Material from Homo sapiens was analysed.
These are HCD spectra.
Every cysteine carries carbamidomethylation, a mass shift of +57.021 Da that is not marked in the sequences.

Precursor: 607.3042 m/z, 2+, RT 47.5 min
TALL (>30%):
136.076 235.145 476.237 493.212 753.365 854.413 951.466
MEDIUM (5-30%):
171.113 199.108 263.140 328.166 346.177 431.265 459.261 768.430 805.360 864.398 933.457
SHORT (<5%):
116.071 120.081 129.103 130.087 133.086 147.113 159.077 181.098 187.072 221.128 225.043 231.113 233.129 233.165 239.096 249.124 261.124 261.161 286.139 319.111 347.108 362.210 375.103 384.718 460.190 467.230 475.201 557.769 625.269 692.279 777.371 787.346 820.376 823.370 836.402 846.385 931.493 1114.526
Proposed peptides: {"VYPTKFDSEK": "90%"}
Mods: none
Formula: C56H84N12O18
Calculated monoisotopic mass: 1212.6027 Da
Precursor error: -7.3 ppm
Intensity explained: 73%
Bonds covered: 6 of 9
Protein: Titin (TTN, Q8WZ42)
Residues: 3489-3498
Taxon: Homo sapiens
Observed mass: 1212.594 Da
Assigned peaks:
147.113	y1
625.269	y5
753.365	y6
854.413	y7
951.466	y8
476.237	y8^2
1114.526	y9
557.769	y9^2
263.140	b2
130.087	y1-NH3
460.190	y4-H2O
836.402	y7-H2O
933.457	y8-H2O
467.230	y8-H2O^2
235.145	a2
120.081	Imm-F
136.076	Imm-Y